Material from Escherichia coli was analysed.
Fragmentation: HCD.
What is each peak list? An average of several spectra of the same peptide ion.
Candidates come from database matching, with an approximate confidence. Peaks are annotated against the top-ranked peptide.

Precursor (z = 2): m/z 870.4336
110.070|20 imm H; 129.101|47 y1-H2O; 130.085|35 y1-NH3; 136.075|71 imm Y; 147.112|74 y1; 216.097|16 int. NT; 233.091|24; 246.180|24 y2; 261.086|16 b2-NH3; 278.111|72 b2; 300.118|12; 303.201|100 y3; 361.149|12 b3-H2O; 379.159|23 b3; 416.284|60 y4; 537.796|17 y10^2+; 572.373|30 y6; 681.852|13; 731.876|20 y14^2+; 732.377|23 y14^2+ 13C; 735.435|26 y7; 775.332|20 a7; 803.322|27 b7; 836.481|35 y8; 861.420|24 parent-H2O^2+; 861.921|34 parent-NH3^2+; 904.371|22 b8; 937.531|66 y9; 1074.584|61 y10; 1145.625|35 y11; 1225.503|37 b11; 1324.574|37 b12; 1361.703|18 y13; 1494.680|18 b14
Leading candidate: YNTSEAHTTYGVIGVK - 0.99
PTMs: none | Monoisotopic mass: 1738.8526 Da | Share of listed intensity explained: 96% | Protein: Small ribosomal subunit protein uS3 (rpsC, P0A7V3) | Protein positions: 184-199 | Organism: Escherichia coli | Order not shown by the fragments: Y1-N2, S4-E5